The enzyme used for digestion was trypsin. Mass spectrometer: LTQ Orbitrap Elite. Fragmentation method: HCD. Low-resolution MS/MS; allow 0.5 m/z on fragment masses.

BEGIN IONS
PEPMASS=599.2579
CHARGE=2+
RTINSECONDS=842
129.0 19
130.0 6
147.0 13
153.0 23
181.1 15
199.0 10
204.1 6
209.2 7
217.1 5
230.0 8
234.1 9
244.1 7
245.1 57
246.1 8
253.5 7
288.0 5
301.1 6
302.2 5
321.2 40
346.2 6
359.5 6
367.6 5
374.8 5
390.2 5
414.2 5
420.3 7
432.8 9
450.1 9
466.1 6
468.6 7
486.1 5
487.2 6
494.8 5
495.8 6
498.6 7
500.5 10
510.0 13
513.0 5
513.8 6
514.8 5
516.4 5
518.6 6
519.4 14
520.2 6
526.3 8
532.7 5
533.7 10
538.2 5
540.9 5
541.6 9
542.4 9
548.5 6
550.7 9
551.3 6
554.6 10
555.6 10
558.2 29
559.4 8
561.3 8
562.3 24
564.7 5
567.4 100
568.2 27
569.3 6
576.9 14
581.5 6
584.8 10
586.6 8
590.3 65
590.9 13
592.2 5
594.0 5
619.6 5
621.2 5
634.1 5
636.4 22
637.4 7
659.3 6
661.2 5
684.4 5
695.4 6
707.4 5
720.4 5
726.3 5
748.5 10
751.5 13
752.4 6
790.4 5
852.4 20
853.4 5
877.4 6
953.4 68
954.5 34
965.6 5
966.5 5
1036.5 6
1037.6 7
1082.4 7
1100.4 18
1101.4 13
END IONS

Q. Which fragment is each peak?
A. [(234.1, "y2"), (245.1, "b2"), (321.2, "y3"), (346.2, "b3"), (450.1, "y4"), (550.7, "y9²⁺"), (562.3, "b5"), (590.3, "p-H2O²⁺"), (636.4, "y5"), (637.4, "y5+i"), (852.4, "y7"), (853.4, "y7+i"), (877.4, "b7"), (953.4, "y8"), (954.5, "y8+i"), (1082.4, "y9-H2O"), (1100.4, "y9"), (1101.4, "y9+i")]

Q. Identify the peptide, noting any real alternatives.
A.
1. PM(ox)TTDWESSK, 0.99

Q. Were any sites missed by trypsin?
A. Missed cleavages: none.

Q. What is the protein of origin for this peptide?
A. Extracellular solute-binding protein family 1 (Ccel_2997, B8I8V9, Ruminiclostridium cellulolyticum), residues 269 to 278.